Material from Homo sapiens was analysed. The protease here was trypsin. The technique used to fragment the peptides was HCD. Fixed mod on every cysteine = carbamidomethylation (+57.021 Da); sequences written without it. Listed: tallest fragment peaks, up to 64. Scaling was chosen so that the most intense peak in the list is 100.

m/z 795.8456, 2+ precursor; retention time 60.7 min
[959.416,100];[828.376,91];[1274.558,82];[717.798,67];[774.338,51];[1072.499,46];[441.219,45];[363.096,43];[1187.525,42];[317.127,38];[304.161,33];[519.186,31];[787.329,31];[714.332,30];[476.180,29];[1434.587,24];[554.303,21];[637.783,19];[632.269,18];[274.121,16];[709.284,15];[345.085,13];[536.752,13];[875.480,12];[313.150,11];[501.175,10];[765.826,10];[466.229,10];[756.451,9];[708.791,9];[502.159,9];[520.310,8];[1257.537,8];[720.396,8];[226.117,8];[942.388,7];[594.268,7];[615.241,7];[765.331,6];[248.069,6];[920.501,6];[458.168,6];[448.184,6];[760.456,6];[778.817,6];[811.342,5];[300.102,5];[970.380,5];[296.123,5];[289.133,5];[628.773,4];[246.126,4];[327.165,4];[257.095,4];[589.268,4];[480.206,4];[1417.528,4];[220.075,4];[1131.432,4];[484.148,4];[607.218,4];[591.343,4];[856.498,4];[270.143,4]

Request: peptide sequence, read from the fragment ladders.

Converting the precursor at m/z 795.8456 (2+) to neutral mass gives 1589.677 Da.

Beginning at water plus a proton (19.018), read the y ions from the C-terminus:
y2 304.161: +285.143 = possibly E + R, or V + W (order not shown)
y3 441.219: +137.058 = H
y4 554.303: +113.084 = L/I
y5 714.332: +160.029 = C(+57.02)
y6 828.376: +114.044 = N
y7 959.416: +131.040 = M
y8 1072.499: +113.083 = L/I
y9 1187.525: +115.026 = D
y10 1274.558: +87.033 = S
y11 1434.587: +160.029 = C(+57.02)
From the final y ion to the whole peptide (MH+): 156.10 = possibly R, or G + V (order not shown)

b-ion ladder, read starting at the N-terminus, from a single proton (1.007):
b2 317.127: +316.120 = possibly C(+57.02) + R (order not shown)
b4 519.186: +202.059 = possibly A + M, or D + S (order not shown)
b5 632.269: +113.083 = L/I

From these steps alone: [156.10 Da]CSDLMNCLH[285.143 Da]. Leu and Ile weigh the same, so both are written L.

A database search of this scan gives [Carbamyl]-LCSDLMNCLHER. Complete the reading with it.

- [Carbamyl]-L: calculated 156.090, observed 156.10
- ER: calculated 285.144, observed 285.143
Total: 1589.675 Da calculated, 1589.677 Da from the precursor.

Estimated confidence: 99%
Matched peaks: 220.08 (internal-CS-CO) | 246.13 (internal-CL-CO) | 248.07 (internal-CS) | 274.12 (internal-CL) | 289.13 (a2) | 304.16 (y2) | 317.13 (b2) | 345.09 (internal-CSD-H2O) | 363.10 (internal-CSD) | 441.22 (y3) | 476.18 (internal-CSDL) | 480.21 (y7++) | 501.18 (b4-H2O) | 519.19 (b4) | 536.75 (y8++) | 554.30 (y4) | 594.27 (y9++) | 628.77 (y10-H2O++) | 632.27 (b5) | 637.78 (y10++) | 708.79 (b11++) | 709.28 (y11-NH3++) | 714.33 (y5) | 717.80 (y11++) | 787.33 (precursor-NH3++) | 811.34 (y6-NH3) | 828.38 (y6) | 942.39 (y7-NH3) | 959.42 (y7) | 1072.50 (y8) | 1187.53 (y9) | 1257.54 (y10-NH3) | 1274.56 (y10) | 1434.59 (y11)